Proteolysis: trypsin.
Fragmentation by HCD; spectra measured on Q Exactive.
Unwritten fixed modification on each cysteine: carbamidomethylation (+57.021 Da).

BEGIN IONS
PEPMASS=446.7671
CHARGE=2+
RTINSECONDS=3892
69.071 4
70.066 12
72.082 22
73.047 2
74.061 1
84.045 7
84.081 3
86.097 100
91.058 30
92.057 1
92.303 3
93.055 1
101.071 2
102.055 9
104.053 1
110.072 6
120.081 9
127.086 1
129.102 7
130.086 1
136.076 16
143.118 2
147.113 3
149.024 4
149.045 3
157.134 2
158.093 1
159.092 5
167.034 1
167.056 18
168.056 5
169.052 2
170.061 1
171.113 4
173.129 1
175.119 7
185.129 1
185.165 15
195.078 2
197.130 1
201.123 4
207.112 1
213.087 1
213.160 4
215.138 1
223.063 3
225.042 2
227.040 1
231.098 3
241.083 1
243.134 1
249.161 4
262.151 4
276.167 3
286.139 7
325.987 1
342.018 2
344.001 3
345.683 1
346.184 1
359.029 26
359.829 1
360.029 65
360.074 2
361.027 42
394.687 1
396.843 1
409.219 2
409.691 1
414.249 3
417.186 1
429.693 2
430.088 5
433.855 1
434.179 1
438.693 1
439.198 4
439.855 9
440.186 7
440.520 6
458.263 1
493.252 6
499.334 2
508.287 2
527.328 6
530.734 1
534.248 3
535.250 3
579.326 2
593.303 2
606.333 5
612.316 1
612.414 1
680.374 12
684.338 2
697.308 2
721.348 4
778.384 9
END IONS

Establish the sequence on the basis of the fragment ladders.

The precursor, m/z 446.7671 with charge state 2+, has neutral mass 891.520 Da.

y ladder from the C-terminus, baseline water + proton = 19.018:
y1 175.119: +156.101 = R
y2 262.151: +87.032 = S
y3 409.219: +147.068 = F
y4 508.287: +99.068 = V
y5 579.326: +71.039 = A
y6 680.374: +101.048 = T
Between the last y ion and the whole peptide (MH+): 212.15 = a gap, perhaps L/I + V

Putting the steps together: [gap 212.15]TAVFSR. This is not a full sequence.

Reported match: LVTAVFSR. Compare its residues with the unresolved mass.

Gap 212.15 -> LV (212.152)
The peptide's calculated mass is 891.518 Da.

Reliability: high, 99%
Assigned peaks:
72.082,imm(V)
74.061,imm(T)
86.097,imm(L/I)
120.081,imm(F)
158.093,y1-NH3
175.119,y1
185.165,a2
213.160,b2
262.151,y2
409.219,y3
508.287,y4
579.326,y5
680.374,y6